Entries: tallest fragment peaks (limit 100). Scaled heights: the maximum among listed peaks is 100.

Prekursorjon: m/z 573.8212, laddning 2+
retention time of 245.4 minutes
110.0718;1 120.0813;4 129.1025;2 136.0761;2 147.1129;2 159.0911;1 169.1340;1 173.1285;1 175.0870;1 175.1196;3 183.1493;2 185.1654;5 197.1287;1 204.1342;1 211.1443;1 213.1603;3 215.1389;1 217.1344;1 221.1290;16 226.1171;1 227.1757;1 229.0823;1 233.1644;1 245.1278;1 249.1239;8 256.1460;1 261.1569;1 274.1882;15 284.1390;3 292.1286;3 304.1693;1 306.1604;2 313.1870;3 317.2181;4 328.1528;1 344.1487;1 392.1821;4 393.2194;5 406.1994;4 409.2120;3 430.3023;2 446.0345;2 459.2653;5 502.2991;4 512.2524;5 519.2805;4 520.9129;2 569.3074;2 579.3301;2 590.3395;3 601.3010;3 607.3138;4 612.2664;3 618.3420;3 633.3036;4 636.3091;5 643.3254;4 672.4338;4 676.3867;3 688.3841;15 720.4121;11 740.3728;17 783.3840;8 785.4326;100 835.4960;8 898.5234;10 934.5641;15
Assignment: TFLPWLDVR
Probability: 99%
Calculated monoisotopic mass: 1145.6233 Da
Cleavages seen: 6 of 8
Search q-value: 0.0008
Species: Toxoplasma gondii
Stretches of unproven order: T1-F2, L6-D7
Interpreted peaks: 120.0813 = F immonium, 159.0911 = W immonium, 175.1196 = y1, 183.1493 = int LP-CO, 211.1443 = int LP, 221.1290 = a2, 249.1239 = b2, 256.1460 = int PW-CO, 274.1882 = y2, 284.1390 = int PW, 393.2194 = y6++, 459.2653 = b4, 502.2991 = y4, 512.2524 = int PWLD, 688.3841 = y5, 785.4326 = y6, 898.5234 = y7

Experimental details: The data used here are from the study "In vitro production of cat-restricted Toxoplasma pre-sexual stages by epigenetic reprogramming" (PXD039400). Species listed for the study: Homo sapiens and Toxoplasma gondii RH. Conditions of this sample: strain: RH AP2XII-1 mAID / AP2XI-2 mAID; material: infected human foreskin fibroblast cells; genotype: AP2XII-1 and AP2XI-2 conditional double knockdown (auxin-inducible degron); treatment: indole-3-acetic acid (AP2 depletion); time: 48 h; medium: DMEM with 10% fetal bovine serum. The digest was prepared with trypsin. The measurements were made on Q Exactive HF.